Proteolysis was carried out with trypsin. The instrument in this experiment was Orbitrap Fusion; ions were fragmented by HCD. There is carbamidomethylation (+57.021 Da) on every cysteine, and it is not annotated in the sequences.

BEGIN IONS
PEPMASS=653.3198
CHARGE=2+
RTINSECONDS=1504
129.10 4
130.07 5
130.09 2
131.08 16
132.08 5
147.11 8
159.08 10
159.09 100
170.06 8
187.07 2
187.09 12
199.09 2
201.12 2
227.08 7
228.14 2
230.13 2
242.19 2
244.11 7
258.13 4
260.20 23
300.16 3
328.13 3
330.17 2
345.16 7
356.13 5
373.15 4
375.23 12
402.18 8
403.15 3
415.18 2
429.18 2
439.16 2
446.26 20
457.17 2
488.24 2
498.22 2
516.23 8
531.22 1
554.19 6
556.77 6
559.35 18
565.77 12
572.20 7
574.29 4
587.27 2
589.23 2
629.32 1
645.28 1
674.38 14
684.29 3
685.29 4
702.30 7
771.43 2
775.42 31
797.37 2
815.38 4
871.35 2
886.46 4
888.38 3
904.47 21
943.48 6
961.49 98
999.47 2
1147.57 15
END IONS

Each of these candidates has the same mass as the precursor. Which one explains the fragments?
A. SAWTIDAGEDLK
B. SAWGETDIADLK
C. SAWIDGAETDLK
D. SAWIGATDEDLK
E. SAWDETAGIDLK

Answer: B
Matches (b and y ions) = 8 for A, 15 for B, 8 for C, 8 for D and 9 for E.

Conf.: confident
Matched peaks: 129.10 [y1-H2O], 130.09 [y1-NH3], 131.08 [a2], 147.11 [y1], 159.08 [b2], 159.09 [imm W], 187.07 [int. GE], 230.13 [int. AW-CO], 242.19 [y2-H2O], 244.11 [int. WG], 258.13 [int. AW], 260.20 [y2], 300.16 [int. DIA], 330.17 [int. TDI], 345.16 [b3], 373.15 [int. WGE], 375.23 [y3], 402.18 [b4], 403.15 [int. GETD], 415.18 [int. DIAD], 446.26 [y4], 531.22 [b5], 559.35 [y5], 565.77 [y10-NH3++], 574.29 [y10++], 674.38 [y6], 775.42 [y7], 886.46 [y8-H2O], 904.47 [y8], 943.48 [y9-H2O], 961.49 [y9], 1147.57 [y10]